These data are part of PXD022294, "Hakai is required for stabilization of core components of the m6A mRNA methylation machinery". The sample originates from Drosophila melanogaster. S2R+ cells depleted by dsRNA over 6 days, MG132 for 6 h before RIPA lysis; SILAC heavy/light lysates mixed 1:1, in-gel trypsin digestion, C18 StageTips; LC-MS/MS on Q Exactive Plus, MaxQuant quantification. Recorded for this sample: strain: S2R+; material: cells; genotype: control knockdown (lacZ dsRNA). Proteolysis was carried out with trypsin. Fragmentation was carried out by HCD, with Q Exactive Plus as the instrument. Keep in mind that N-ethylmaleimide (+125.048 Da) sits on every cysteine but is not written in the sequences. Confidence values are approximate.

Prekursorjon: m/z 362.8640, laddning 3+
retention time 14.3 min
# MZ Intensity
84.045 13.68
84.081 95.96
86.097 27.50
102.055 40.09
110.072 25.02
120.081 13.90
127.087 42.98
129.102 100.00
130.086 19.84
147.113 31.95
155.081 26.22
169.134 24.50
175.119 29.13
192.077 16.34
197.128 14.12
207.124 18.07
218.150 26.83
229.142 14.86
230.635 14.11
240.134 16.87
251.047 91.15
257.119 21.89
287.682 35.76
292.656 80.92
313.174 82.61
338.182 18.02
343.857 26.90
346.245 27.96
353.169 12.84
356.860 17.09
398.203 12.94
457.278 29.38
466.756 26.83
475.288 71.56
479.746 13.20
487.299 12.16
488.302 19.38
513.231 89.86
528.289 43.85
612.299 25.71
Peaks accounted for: 147.113 y1; 218.150 y2; 346.245 y3; 475.288 y4; 287.682 y5++; 466.756 y8++; 343.857 y9+++; 155.081 b2; 398.203 b4; 513.231 b5; 257.119 b5++; 612.299 b6; 129.102 y1-H2O; 130.086 y1-NH3; 457.278 y4-H2O; 229.142 y4-H2O++; 127.087 a2; 356.860 parent-H2O+++; 84.045 E-H2O immonium; 84.081 K-NH3 immonium; 102.055 E immonium
Possible identities:
  GPKDDVEKAK 99%
Mods: none | Molecular formula: C46H79N13O17 | Calculated monoisotopic mass: 1085.5717 Da | Mass error: -1.4 ppm | Matched intensity: 58% | Backbone bonds with an ion: 8 of 9 | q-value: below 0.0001 | Protein match: Drosophila dodeca-satellite protein 1 (Dp1, Q9U982) | Protein positions: 719-728 | Taxon: Drosophila melanogaster | Precursor neutral mass: 1085.570 Da | Order taken from the database: K3-D4